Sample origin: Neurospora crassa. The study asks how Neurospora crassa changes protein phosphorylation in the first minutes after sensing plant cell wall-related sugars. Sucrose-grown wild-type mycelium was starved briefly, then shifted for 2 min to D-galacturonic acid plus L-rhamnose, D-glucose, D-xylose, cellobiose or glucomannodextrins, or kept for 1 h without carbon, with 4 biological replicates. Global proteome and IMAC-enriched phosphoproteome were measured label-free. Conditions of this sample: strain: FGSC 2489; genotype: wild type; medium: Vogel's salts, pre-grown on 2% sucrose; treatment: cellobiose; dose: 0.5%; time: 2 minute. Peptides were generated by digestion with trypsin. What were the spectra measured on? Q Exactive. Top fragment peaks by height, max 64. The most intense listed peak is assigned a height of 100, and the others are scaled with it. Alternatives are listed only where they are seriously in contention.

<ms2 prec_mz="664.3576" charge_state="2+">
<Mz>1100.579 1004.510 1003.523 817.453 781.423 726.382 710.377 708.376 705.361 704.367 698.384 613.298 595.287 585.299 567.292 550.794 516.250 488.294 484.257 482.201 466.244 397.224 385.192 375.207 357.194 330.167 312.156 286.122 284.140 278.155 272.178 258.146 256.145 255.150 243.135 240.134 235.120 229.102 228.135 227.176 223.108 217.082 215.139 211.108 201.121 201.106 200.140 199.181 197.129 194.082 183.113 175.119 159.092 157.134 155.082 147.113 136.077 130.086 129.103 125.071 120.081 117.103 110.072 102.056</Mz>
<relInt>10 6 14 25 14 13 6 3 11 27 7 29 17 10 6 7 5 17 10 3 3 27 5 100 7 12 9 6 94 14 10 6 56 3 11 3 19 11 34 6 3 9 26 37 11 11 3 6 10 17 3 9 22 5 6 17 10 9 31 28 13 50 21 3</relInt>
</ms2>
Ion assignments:
| m/z | ion |
|---|---|
| 147.113 | y1 +K |
| 278.155 | y2 +M |
| 375.207 | y3 +P |
| 488.294 | y4 +I |
| 704.367 | y6 +SE |
| 817.453 | y7 +I |
| 1003.523 | y8 +W |
| 1100.579 | y9 +P |
| 550.794 | y9^2 |
| 228.135 | b2 +VQ |
| 129.103 | y1-18 |
| 130.086 | y1-17 |
| 357.194 | y3-18 |
| 211.108 | b2-17 |
| 200.140 | a2 |
| 312.156 | int ISE-18 |
| 330.167 | int ISE |
| 397.224 | int PWI |
| 484.257 | int PWIS |
| 516.250 | int WISE |
| 613.298 | int PWISE |
| 726.382 | int PWISEI |
| 102.056 | Imm-E |
| 159.092 | Imm-W |
Ranking:
1) VQPWISEIPMK (prob. 99%)
PTMs: none
Theoretical neutral mass: 1326.7006 Da
Precursor mass error: +0.0 ppm
Explained intensity: 47%
Backbone bonds with an ion: 8 of 10
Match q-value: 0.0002
Neutral mass: 1326.701 Da
Stretches of unproven order: V1-Q2, S6-E7